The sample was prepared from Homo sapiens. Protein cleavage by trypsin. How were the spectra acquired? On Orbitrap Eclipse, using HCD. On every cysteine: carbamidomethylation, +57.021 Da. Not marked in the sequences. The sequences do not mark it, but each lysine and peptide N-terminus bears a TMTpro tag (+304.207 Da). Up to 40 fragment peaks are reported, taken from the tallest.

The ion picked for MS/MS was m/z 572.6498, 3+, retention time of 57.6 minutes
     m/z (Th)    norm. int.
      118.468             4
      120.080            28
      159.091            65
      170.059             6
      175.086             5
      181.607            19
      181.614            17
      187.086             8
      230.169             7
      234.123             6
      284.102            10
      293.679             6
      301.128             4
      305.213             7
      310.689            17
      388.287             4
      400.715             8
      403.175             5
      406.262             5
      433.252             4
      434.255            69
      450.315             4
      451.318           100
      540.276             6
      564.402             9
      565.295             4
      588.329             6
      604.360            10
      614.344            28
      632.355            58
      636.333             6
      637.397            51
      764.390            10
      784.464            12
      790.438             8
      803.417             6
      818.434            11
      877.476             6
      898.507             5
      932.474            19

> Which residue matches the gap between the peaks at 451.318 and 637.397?
The peaks are 186.079 apart, matching tryptophan (W) with residue mass 186.079.

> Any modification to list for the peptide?
None.

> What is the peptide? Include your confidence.
  EPTWNFWK, 0.99

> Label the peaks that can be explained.
120.08 = F immonium, 159.09 = W immonium, 301.13 = WN internal, 305.21 = tag ion, 310.69 = y2-17(2+), 406.26 = a1, 434.26 = b1, 451.32 = y1, 604.36 = a3, 614.34 = b3-18, 632.36 = b3, 637.40 = y2, 784.46 = y3, 790.44 = a4, 818.43 = b4, 898.51 = y4, 932.47 = b5

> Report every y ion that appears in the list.
y1, y2, y3 and y4.

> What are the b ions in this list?
b1, b3, b4 and b5.